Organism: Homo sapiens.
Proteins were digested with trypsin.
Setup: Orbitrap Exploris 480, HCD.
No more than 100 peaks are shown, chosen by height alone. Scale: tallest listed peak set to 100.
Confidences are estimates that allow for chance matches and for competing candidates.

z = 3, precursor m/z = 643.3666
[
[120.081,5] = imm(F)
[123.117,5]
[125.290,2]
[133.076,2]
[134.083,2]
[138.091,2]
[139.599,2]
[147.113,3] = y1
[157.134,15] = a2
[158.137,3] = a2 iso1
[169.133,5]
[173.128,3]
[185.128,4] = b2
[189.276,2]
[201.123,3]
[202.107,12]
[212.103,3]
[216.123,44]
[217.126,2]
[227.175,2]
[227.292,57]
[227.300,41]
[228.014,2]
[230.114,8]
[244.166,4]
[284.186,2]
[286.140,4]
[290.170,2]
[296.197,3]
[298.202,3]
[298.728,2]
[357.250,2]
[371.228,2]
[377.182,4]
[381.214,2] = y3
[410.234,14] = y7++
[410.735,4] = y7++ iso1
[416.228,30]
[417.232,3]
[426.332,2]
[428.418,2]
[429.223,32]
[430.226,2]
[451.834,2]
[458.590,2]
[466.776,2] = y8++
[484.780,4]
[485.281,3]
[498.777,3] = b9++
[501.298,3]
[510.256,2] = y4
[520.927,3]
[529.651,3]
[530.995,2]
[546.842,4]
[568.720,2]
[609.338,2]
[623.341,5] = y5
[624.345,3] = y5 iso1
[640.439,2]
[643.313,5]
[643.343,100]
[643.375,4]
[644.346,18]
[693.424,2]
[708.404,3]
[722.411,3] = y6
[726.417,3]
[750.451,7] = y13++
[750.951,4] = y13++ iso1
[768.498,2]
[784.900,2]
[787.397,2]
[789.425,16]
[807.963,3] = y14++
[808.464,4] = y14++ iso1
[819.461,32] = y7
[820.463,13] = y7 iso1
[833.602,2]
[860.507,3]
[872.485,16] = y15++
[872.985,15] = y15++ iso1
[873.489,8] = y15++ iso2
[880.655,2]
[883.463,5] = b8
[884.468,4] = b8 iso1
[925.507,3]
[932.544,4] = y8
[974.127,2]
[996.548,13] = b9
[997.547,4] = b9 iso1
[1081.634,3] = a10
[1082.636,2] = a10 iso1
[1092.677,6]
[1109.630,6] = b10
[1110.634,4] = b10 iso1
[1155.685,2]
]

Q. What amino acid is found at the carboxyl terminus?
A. Lysine, i.e. K.

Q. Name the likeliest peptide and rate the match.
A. ALEDLRQGLLPVLESFK (near certain)

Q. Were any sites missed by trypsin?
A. Yes; the enzyme missed 1, after R6.